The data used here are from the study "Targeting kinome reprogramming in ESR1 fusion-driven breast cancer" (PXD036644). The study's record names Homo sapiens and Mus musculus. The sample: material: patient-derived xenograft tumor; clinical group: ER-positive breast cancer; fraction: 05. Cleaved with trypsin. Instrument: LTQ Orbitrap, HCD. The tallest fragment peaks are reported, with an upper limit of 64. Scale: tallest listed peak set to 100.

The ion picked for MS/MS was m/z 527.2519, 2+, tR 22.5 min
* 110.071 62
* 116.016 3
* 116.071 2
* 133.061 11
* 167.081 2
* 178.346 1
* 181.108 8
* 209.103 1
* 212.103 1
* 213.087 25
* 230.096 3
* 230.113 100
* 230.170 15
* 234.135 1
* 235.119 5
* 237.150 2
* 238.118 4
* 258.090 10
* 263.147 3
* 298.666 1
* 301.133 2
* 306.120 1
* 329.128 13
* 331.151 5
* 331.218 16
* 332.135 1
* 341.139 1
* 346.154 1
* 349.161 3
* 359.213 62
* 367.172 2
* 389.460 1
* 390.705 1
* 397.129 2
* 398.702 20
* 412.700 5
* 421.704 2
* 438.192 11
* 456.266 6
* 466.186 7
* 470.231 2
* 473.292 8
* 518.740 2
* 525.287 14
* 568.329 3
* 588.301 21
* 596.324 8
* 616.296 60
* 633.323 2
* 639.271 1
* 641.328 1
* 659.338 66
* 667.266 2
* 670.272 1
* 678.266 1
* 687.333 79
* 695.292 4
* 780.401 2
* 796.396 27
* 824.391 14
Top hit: [+229.1629]-EPC[+57.0215]AHPN (confidence 98%)
Elemental formula: C41[13C]4H69N12[15N]O14S; Monoisotopic mass: 1052.4912 Da; Error: -1.9 ppm; Explained intensity: 85%; Cleavages seen: 6 of 6; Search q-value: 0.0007; Specificity: one end was not made by the enzyme
Ion assignments: imm H 110.071; y1+ 133.061; internal AH-CO 181.108; internal AH 209.103; y2-H2O+ 212.103; y2-NH3+ 213.087; internal PC[+57.0215]-CO 230.096; y2+ 230.113; cleaved tag 230.170; internal HP 235.119; internal PC[+57.0215] 258.090; internal PC[+57.0215]A 329.128; a1+ 331.218; y3-H2O+ 349.161; b1+ 359.213; y3+ 367.172; b5++ 412.700; b2+ 456.266; internal PC[+57.0215]AH 466.186; prec-NH3++ 518.740; a3+ 588.301; b3+ 616.296; a4+ 659.338; y6-NH3+ 678.266; b4+ 687.333; y6+ 695.292; a5+ 796.396; b5+ 824.391